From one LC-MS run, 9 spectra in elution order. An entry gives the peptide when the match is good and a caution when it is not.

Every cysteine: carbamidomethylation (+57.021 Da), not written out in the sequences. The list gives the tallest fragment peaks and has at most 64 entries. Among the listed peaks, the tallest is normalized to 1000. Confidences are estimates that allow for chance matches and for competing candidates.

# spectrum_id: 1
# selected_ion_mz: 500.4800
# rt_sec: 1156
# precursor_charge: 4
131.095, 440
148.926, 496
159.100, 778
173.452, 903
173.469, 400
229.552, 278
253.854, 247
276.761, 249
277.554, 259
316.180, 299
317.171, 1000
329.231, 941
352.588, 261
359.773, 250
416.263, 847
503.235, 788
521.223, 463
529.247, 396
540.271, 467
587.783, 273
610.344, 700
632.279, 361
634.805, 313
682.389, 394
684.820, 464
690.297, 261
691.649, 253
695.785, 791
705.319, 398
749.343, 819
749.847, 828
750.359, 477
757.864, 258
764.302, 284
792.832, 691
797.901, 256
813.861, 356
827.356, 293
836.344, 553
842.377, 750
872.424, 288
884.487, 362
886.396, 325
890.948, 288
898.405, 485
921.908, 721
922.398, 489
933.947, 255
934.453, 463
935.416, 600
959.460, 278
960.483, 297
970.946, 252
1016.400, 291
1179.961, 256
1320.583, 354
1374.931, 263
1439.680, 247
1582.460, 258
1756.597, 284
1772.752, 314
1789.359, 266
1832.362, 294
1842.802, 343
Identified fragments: no assignments
Peptide matches: unidentified

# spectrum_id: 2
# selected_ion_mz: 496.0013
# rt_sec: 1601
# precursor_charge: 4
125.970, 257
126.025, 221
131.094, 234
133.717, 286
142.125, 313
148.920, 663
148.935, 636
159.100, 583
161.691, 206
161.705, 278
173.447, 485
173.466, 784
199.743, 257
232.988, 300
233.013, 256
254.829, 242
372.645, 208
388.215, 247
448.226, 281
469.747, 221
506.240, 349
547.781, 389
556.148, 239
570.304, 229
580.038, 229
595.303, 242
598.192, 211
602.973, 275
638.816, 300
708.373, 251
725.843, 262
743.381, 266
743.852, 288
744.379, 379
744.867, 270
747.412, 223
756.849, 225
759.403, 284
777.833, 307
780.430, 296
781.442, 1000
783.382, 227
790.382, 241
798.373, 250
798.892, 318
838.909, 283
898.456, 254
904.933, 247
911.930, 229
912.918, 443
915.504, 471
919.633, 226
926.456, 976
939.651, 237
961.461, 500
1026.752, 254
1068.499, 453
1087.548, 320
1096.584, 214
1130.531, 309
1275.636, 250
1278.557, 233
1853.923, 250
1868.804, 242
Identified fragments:
131.094 z1 +K
570.304 z6
448.226 z9++ +TSH
790.382 z16++
759.403 c8
915.504 c9 +R
1087.548 c11 +GD
1275.636 c13 +TS
798.892 c16++ +HSP
926.456 c19++ +TPG
708.373 z7+H
1068.499 z11+H
Peptide matches:
  NLASTASPRGDTSHSPTPGK: 65%
  other: 35%

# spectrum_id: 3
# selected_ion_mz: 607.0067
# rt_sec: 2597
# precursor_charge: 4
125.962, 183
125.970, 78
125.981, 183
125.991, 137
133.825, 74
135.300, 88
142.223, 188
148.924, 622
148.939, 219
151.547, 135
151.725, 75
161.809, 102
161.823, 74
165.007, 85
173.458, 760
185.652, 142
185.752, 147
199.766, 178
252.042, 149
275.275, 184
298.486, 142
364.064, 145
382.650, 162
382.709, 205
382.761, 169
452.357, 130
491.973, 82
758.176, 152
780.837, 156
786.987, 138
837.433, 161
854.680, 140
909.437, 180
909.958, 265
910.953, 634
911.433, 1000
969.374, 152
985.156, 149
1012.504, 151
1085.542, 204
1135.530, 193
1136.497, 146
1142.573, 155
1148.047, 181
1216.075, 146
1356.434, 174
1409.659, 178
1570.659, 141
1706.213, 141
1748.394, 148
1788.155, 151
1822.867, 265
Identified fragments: no assignments
Peptide matches: unidentified

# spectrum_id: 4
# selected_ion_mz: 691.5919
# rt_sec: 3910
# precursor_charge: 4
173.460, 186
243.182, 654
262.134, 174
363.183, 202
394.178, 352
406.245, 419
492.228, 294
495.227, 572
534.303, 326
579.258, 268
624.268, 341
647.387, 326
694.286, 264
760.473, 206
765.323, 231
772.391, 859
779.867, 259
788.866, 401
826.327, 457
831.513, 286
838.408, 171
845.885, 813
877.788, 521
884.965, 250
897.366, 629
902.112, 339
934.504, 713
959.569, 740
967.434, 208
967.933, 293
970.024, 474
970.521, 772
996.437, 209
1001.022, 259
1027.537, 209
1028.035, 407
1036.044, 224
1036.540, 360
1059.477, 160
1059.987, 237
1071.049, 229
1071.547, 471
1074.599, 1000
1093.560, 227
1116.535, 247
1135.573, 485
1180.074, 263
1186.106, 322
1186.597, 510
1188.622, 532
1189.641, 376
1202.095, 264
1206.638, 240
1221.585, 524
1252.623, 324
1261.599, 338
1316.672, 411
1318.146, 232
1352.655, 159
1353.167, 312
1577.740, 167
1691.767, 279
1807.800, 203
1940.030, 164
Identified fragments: no assignments
Peptide matches: unassigned

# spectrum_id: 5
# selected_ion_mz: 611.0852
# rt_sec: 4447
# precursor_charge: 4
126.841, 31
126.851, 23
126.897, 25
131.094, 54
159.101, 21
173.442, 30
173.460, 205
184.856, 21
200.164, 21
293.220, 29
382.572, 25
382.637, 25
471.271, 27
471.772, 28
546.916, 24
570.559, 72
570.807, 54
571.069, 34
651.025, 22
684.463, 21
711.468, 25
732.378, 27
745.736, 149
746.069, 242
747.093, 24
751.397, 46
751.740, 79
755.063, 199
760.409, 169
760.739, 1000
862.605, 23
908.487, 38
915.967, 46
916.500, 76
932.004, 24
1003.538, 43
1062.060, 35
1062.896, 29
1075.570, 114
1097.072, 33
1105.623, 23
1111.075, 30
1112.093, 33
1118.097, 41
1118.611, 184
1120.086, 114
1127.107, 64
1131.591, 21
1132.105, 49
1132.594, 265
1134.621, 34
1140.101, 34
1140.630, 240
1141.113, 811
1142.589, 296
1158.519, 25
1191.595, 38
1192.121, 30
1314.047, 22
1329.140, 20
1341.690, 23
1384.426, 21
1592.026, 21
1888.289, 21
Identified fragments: no assignments
Peptide matches: unidentified

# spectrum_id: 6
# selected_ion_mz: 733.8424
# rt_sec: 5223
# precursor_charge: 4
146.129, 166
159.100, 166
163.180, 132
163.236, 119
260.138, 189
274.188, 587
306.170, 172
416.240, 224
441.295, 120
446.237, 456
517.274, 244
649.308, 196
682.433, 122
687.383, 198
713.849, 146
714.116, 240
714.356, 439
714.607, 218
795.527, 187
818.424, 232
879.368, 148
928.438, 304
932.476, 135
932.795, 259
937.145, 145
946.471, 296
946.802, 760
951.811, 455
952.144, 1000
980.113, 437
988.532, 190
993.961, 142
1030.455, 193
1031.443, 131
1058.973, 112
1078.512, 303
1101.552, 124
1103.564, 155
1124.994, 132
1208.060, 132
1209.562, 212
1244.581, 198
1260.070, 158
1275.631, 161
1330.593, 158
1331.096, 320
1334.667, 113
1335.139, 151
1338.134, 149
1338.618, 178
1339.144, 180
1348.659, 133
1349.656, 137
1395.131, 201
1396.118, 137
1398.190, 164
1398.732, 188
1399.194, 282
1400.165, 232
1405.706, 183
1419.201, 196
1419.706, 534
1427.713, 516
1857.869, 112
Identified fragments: no assignments
Peptide matches: none found

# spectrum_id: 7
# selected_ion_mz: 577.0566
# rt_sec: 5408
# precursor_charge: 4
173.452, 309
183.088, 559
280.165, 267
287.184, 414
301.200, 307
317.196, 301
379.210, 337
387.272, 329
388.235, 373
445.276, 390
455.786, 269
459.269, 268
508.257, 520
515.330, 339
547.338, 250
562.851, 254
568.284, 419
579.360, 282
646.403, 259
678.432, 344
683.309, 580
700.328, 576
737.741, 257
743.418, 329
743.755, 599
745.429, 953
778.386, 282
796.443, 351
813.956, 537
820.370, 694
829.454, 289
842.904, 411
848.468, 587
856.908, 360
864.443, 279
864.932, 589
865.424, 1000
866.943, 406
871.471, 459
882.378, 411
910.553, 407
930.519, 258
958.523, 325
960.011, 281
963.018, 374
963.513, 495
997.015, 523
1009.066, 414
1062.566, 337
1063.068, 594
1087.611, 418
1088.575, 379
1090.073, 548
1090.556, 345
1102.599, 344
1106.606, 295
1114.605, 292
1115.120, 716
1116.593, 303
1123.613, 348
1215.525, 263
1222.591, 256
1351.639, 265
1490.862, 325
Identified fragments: no assignments
Peptide matches: no reliable match

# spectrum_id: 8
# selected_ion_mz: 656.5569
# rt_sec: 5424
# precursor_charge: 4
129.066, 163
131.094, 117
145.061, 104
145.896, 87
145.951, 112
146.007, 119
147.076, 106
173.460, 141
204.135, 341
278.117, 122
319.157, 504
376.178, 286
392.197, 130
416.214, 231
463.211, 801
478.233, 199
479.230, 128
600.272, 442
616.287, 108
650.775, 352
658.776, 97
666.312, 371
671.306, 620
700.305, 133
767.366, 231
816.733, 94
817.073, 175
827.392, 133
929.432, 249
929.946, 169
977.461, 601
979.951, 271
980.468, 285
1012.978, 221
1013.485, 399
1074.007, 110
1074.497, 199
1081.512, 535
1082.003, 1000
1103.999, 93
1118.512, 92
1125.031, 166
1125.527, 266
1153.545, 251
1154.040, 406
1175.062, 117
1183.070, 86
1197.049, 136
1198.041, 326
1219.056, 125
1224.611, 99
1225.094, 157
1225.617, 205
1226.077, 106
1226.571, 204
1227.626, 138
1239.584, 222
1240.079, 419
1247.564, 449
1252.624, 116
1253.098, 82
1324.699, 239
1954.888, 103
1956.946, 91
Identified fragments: no assignments
Peptide matches: no peptide assigned

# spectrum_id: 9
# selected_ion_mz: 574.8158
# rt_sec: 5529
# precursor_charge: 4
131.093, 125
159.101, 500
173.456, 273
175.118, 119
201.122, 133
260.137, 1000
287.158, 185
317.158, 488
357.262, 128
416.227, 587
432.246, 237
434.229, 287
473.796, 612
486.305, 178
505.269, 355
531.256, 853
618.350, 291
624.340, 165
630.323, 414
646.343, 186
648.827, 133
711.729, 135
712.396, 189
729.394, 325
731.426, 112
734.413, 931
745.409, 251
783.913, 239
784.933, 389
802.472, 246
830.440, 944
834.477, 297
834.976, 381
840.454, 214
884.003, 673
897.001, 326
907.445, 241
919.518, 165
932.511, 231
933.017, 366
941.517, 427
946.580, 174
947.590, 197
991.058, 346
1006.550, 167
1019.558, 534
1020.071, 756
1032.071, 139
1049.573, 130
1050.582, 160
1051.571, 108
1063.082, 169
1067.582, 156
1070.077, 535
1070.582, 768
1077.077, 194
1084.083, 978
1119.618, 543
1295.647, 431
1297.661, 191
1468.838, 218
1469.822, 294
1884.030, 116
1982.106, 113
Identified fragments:
432.246 y4
131.093 z1 +K
260.137 z2 +E
317.158 z3 +G
416.227 z4 +V
734.413 z13++
830.440 c7
1468.838 c13
941.517 c16++ +QVW
991.058 c17++ +V
1019.558 c18++ +G
1084.083 c19++ +E
1070.582 c9-H
Peptide matches:
  LEDELGRQLGQVLQVWVGEK: 55%
  other: 45%

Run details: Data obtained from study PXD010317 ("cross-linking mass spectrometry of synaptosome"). Sample: Mus musculus. Sample details: run type: fraction series; strain: C57BL/6; material: cerebellum; extract: synaptosome fraction; treatment: DSSO cross-linking; fraction: SCX fraction 17. Proteolysis: trypsin. Instrument: LTQ Orbitrap Elite (fragmentation by ETD).